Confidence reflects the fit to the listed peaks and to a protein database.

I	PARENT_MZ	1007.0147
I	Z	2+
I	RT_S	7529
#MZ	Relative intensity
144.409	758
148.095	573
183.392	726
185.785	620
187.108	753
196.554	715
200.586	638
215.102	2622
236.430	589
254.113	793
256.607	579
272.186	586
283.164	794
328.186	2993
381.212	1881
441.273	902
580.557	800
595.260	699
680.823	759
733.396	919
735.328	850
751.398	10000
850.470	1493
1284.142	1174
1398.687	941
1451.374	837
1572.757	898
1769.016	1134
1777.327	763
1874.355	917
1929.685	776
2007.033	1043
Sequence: DVILSSSTSC(cam)LVPSSVFSK (probable)
Mods: carbamidomethylation on C10 | Matched intensity: 55% | Protein match: Crystallin, lambda 1 (CRYL1, A0A671UE50) | Position in protein: 116-134 | Order not fixed by the main ion series: D1-V2, S7-L11, P13-V16, F17-K19
Fragment matches:
751.398	y7
328.186	b3
215.102	b2
381.212	y3
850.470	y8
1398.687	y13
441.273	b4
1572.757	y15
187.108	a2

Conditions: In terms of species, the sample is from Sparus aurata. Conditions of this sample: material: liver; trial: net handling; time: 45 days. Peptides were produced with trypsin as the protease. The experiment used Q Exactive as its mass spectrometer.